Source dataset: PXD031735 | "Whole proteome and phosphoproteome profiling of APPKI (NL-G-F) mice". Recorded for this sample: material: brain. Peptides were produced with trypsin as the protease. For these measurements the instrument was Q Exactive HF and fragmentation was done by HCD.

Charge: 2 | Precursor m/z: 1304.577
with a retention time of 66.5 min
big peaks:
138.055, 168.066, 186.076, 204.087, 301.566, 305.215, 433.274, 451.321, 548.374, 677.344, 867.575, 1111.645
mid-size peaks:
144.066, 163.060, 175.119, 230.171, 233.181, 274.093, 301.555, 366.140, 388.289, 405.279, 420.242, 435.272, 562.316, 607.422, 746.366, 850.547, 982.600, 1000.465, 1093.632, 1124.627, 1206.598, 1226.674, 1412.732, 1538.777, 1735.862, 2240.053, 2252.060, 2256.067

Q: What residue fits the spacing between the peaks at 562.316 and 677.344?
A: Gap 115.028: aspartate (D), residue mass 115.027.

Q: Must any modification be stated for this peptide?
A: Yes, the peptide carries a TMTpro tag on the N-terminus, phosphorylation on S4, phosphorylation on S7 and a TMTpro tag on K16.

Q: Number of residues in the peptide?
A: Length: 16 residues.

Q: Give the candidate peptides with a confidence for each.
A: [TMTpro]-QEDS[Phospho]QGS[Phospho]GEDEDFIRK[TMTpro]
Estimated confidence: 99%
Alternative assignments: none

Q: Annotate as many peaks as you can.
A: {"y_1": 451.321, "y_2": 607.422, "y_4": 867.575, "y_5": 982.600, "y_6": 1111.645, "y_7": 1226.674, "y_9": 1412.732, "b_1": 433.274, "b_2": 562.316, "b_3": 677.344, "y_4-NH3": 850.547, "y_6-H2O": 1093.632, "y_11-H3PO4": 1538.777, "b_4-H3PO4": 746.366, "a_1": 405.279, "whole tag": 305.215}

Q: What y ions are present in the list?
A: y1, y2, y4, y5, y6, y7 and y9.

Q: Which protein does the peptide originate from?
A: Protein piccolo (Pclo, Q9QYX7), residues 1478 to 1493.

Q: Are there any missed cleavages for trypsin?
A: Missed sites: 1, after R15.